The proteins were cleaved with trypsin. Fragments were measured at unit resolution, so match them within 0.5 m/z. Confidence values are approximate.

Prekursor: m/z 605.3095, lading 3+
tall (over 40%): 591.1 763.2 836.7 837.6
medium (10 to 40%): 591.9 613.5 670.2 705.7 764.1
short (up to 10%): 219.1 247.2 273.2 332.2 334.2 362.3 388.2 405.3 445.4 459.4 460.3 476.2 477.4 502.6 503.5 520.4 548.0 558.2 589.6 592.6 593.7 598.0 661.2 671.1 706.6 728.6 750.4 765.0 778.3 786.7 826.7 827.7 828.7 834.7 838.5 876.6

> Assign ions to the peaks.
548.0 y9²⁺; 558.2 y14³⁺; 589.6 b5; 613.5 y10²⁺; 670.2 y11²⁺; 705.7 y6 or y12²⁺; 763.2 y13²⁺; 827.7 y14-H2O²⁺; 836.7 y14²⁺

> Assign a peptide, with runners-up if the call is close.
- [Carbamyl]-VFDAIMNFKKEETAK: 0.85

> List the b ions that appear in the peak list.
b5.